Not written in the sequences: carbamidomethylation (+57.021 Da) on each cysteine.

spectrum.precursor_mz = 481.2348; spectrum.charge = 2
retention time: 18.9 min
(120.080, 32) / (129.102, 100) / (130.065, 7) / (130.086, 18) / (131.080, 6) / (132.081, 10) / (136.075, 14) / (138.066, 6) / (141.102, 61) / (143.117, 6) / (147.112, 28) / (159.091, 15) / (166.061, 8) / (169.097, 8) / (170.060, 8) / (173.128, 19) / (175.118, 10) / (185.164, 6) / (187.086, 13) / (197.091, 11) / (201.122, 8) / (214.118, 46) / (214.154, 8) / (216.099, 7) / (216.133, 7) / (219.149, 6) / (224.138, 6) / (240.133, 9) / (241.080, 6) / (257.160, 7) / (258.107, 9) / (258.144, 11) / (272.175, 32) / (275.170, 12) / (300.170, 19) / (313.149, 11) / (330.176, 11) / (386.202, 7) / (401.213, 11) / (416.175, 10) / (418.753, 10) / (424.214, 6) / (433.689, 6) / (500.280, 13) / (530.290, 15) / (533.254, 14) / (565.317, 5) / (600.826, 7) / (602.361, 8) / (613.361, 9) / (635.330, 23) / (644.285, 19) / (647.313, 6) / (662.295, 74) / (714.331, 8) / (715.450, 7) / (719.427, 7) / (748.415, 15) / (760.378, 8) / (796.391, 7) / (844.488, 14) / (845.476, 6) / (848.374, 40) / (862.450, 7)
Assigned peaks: y1 +K = 147.112, y2 +Q = 275.170, y4 +EE = 533.254, y5 +E = 662.295, y6 +W = 848.374, b2 +IW = 300.170, y1-18 = 129.102, y1-17 = 130.086, y2-18 = 257.160, y2-17 = 258.144, y3-18 = 386.202, y5-18 = 644.285, y6-17^2 = 416.175, a2 = 272.175, a3 = 401.213, imm. W = 159.091
Possible peptides:
1. IWEEEQK | 0.80
2. LWEEEQK | 0.20
Observed mass: 960.455 Da

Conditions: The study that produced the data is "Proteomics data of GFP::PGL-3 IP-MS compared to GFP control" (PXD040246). Material from Caenorhabditis elegans was analysed. Sample details: material: embryos; treatment: heat stress (26 °C); extract: GFP-Trap immunoprecipitation. Proteolysis: trypsin. Run on Orbitrap Exploris 480, fragmented with HCD.